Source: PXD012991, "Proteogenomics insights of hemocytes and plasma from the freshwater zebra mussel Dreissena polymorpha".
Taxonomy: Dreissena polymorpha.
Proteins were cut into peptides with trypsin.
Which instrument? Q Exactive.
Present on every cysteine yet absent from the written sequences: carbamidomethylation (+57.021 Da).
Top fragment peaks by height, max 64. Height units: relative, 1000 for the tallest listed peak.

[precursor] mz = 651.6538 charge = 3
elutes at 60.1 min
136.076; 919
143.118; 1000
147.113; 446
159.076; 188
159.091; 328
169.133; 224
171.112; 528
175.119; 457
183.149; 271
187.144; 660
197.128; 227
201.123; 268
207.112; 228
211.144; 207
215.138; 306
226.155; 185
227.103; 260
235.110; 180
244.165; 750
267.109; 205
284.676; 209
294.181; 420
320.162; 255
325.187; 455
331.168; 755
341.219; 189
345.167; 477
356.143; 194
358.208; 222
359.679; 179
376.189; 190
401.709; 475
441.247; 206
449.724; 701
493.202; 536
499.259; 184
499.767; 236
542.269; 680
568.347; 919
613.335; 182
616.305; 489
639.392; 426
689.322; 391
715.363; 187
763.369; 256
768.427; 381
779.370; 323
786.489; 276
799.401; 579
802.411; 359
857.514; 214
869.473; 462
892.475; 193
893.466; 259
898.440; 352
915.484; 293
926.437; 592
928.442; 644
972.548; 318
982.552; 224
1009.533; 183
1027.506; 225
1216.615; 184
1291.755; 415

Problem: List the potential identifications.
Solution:
- KRTDDYFVEGEATFFK [99%]

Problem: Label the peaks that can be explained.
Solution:
imm. Y 136.076
y1+ 147.113
y2+ 294.181
int ATF 320.162
int FVE 376.189
y3+ 441.247
y5+ 613.335
b5+ 616.305
b6+ 779.370
y7+ 799.401
a7+ 898.440
b7+ 926.437
y8+ 928.442
y9+ 1027.506
Probable co-eluting peptide: VAPEEHPVLLTEAPLNPK, charge 3, m/z 652.03; its peaks: b2+ 171.112, y2+ 244.165, y3+ 358.208, y5+ 568.347, y7+ 768.427, y8+ 869.473, y9+ 982.552, y12+ 1291.755